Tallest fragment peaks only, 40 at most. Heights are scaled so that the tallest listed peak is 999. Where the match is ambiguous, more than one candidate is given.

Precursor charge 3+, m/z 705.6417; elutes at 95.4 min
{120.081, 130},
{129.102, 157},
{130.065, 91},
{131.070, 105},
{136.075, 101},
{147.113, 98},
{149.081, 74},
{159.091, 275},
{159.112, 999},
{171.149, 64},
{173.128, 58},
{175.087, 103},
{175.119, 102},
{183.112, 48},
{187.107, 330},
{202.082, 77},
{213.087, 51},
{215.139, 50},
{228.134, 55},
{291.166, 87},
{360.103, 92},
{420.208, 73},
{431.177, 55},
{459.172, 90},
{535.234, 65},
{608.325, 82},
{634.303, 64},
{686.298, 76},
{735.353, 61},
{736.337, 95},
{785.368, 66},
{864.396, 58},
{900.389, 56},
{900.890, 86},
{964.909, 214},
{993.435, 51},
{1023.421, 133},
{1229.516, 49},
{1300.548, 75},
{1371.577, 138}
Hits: {"SVEDDVVAADVEETVDEGSK and a sodium ion in place of a proton (+21.982 Da), position not fixed by the fragments": "90%"}
Protein match: RNA helicase (AXG93_1467s1250, A0A176WLM4)
Residues: 23-42
Species: Marchantia polymorpha
Measured neutral mass: 2113.903 Da
Ion assignments:
* 129.102 = y1-H2O
* 147.113 = y1
* 159.112 = a2
* 187.107 = b2
* 291.166 = y3
* 360.103 = EDD internal
* 420.208 = y4
* 431.177 = b4
* 459.172 = VEDD internal
* 535.234 = y5
* 634.303 = y6
* 686.298 = y13^2
* 735.353 = y7
* 785.368 = y15^2
* 864.396 = y8
* 900.389 = y17^2
* 900.890 = y17^2 isotope
* 964.909 = y18^2
* 993.435 = y9
* 1023.421 = b10
* 1229.516 = y11
* 1300.548 = y12
* 1371.577 = y13

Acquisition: Taxonomy: Marchantia polymorpha. Proteins were proteolysed with trypsin. Data were collected with HCD fragmentation on Orbitrap Exploris 480.